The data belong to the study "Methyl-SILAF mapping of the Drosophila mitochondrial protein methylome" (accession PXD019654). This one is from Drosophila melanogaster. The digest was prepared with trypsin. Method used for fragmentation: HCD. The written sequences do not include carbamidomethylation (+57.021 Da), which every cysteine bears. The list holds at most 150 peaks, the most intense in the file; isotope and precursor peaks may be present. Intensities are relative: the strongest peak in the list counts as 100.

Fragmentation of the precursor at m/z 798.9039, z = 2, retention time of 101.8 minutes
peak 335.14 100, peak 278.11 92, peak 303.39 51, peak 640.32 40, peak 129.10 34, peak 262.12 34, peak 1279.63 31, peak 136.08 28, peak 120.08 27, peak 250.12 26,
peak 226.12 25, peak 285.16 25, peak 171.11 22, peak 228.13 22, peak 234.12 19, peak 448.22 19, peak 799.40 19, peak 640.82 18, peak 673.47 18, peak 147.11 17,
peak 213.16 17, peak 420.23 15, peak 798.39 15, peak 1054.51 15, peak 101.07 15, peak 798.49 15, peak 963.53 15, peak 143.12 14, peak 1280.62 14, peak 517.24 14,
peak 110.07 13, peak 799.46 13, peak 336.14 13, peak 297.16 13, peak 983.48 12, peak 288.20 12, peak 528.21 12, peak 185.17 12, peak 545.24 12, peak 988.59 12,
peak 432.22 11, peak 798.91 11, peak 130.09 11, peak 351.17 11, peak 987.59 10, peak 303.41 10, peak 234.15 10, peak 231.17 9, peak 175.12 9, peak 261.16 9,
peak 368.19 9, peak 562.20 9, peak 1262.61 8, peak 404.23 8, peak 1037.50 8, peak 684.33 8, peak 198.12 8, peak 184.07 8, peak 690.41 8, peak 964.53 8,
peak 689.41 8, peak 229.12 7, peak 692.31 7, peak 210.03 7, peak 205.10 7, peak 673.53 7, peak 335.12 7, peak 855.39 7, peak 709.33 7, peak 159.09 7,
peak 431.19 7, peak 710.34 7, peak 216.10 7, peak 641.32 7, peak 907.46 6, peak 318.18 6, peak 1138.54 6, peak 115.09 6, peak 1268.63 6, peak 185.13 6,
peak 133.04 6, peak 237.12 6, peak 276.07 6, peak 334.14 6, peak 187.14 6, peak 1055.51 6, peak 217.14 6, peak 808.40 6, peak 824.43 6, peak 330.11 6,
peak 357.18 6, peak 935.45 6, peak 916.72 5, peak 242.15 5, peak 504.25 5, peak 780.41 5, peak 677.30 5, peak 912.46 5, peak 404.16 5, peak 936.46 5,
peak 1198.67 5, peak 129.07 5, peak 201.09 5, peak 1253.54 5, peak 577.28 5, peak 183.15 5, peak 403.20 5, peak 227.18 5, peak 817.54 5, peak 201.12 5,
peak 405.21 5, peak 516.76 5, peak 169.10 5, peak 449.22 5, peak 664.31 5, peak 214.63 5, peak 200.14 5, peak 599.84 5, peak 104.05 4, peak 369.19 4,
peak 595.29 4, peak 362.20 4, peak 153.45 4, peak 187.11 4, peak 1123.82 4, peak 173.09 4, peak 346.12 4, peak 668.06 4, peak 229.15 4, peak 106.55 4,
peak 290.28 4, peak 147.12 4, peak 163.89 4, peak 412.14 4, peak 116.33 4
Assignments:
* 147.11 = y1
* 261.16 = y2
* 362.20 = y3
* 983.48 = y9
* 1054.51 = y10
* 1279.63 = y12
* 640.32 = y12++
* 205.10 = b2
* 318.18 = b3
* 129.10 = y1-H2O
* 130.09 = y1-NH3
* 1037.50 = y10-NH3
* 1262.61 = y12-NH3
* 798.91 = precursor++
* 101.07 = imm Q
* 120.08 = imm F
* 640.82 = y12++ iso1
* 641.32 = y12++ iso2
* 799.40 = precursor++ iso1
* 1055.51 = y10 iso1
* 1280.62 = y12 iso1
Peptide candidates:
1) FGIPQAAIDSVNTNK with a sodium ion in place of a proton (+21.982 Da); the site is not settled: 0.90
Species: Drosophila melanogaster